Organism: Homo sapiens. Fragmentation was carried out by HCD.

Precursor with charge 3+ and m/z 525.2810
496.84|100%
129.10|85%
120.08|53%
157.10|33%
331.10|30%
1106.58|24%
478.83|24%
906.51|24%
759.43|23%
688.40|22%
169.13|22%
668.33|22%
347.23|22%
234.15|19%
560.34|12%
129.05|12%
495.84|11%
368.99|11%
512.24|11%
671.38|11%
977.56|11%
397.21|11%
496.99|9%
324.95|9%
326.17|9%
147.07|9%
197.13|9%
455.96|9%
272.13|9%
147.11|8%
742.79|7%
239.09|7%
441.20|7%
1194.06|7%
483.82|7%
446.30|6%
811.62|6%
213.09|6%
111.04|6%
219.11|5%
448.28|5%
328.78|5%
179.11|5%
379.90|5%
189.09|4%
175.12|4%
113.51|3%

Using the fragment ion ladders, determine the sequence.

Since the precursor at m/z 525.2810 has charge 3+, its neutral mass is 1572.821 Da.

y ladder, read from the C-terminal end, beginning with water plus a proton (19.018):
y1 147.11: +128.09 = K
y2 234.15: +87.04 = S
y3 347.23: +113.08 = L/I
y4 446.30: +99.07 = V
y5 560.34: +114.04 = N
y6 688.40: +128.06 = Q
y7 759.43: +71.03 = A
y8 906.51: +147.08 = F
y10 1106.58: +200.07 = a mass that would fit A + E
Gap from the last y ion to MH+: 467.25 = unidentified residues

Stepping through the b ions from the N-terminus, beginning from a proton (1.007):
b? 157.10: +156.09 = a mass that would fit R, or G + V
b? 272.13: +115.03 = D
b? 668.33: +396.20 = unidentified residues

Between the cleavages of b 272.13 and y 1106.58, by the precursor mass: 196.13 = a mass that would fit P + V

Together the steps give (156.09 Da)D(196.13 Da)(200.07 Da)FAQNVLSK, with each open stretch written as its mass. L is written for L/I.

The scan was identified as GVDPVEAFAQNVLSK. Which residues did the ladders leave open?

Gap 156.09 -> GV (156.090)
Gap 196.13 -> PV (196.121)
Gap 200.07 -> EA (200.080)
Calculated mass 1572.815 Da; observed 1572.821 Da.

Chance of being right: 0.99
Labelled peaks: 120.08 -> immonium F, 129.10 -> a2, 147.11 -> y1, 157.10 -> b2, 169.13 -> int(PV-CO), 197.13 -> int(PV), 213.09 -> int(DP), 219.11 -> int(AF), 234.15 -> y2, 272.13 -> b3, 326.17 -> int(PVE), 347.23 -> y3, 397.21 -> int(PVEA), 441.20 -> int(DPVE), 446.30 -> y4, 560.34 -> y5, 668.33 -> b7, 671.38 -> y6-NH3, 688.40 -> y6, 759.43 -> y7, 906.51 -> y8, 1106.58 -> y10